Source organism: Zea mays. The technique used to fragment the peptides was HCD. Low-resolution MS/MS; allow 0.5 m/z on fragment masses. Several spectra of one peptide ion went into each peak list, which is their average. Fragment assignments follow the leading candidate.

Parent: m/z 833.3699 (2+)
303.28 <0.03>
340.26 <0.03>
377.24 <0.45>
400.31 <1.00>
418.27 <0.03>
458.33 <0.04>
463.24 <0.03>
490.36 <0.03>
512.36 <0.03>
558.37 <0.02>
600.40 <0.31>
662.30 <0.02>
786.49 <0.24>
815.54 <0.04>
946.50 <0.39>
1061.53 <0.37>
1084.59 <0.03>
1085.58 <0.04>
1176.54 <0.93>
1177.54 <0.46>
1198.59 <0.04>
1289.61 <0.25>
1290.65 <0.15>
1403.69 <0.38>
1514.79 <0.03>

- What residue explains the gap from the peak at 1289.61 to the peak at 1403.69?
  Observed 114.08, residue mass 114.04, matched to asparagine (N).

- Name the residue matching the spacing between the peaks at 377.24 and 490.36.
  A residue mass of 113.08, that of leucine or isoleucine (L/I), matches the observed gap of 113.12.

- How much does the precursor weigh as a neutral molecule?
  1664.725 Da, found by subtracting 1.00728 from the m/z and multiplying the difference by 2.

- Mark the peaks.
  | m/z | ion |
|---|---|
| 303.28 | y(2) +QR |
| 400.31 | y(3) +P |
| 600.40 | y(5) +AE |
| 786.49 | y(6) +W |
| 946.50 | y(7) +C[Carbamidomethyl] |
| 1061.53 | y(8) +D |
| 1176.54 | y(9) +D |
| 1289.61 | y(10) +I |
| 1403.69 | y(11) +N |
| 377.24 | b(3) +YVN |
| 490.36 | b(4) +I |
| 512.36 | y(4)-NH3 |
| 1177.54 | y(9) 13C |
| 1290.65 | y(10) 13C |

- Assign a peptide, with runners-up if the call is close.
  YVNIDDC[Carbamidomethyl]WAEPQR, probability 99%

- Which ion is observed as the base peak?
  Identity of m/z 400.31: y(3) - the last 3 residues (PQR), charge 1+.

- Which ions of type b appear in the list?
  b3 and b4.

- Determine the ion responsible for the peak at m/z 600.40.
  m/z: 600.40 | Ion: y(5) | Description: the last 5 residues (AEPQR), charge 1+